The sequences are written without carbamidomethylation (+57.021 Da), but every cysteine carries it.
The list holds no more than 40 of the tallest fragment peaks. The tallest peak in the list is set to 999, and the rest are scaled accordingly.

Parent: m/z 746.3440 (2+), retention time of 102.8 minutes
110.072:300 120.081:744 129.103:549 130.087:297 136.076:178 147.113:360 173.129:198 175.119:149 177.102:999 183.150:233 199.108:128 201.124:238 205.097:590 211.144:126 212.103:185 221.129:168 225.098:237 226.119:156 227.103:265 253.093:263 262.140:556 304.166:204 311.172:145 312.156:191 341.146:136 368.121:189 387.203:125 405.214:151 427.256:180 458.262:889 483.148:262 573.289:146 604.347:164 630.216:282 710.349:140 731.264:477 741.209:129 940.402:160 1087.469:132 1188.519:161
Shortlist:
#1 GFVTFDDHDPVDK | 0.99
Mods: none; Chemical formula: C67H94N16O23; Calculated monoisotopic mass: 1490.6678 Da; Precursor mass error: +3.8 ppm; Matched intensity: 72%; Bonds covered: 9 of 12; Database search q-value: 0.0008; Protein: Heterogeneous nuclear ribonucleoproteins A2/B1 (Hnrnpa2b1, O88569); Location: 156-168; Organism: Mus musculus; Measured neutral mass: 1490.673 Da; Termini: one end was not made by the enzyme
Annotation: 147.113: y1, 262.140: y2, 458.262: y4, 573.289: y5, 710.349: y6, 940.402: y8, 1087.469: y9, 1188.519: y10, 205.097: b2, 304.166: b3, 405.214: b4, 129.103: y1-H2O, 130.087: y1-NH3, 387.203: b4-H2O, 177.102: a2, 173.129: int(VT-CO), 201.124: int(VT), 225.098: int(DH-CO), 253.093: int(DH), 312.156: int(DPV), 368.121: int(DDH), 483.148: int(DDHD), 110.072: imm H, 120.081: imm F

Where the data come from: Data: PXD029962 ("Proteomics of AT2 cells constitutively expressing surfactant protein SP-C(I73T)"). Organism(s): Mus musculus. The sample: strain: C57BL/6J; material: isolated lung alveolar type 2 cells; genotype: Sftpc I73T knock-in with Emc3 deletion in AT2 cells (I73T/CreERT;Emc3 flox/flox). Enzyme: trypsin. Setup: Q Exactive HF, HCD.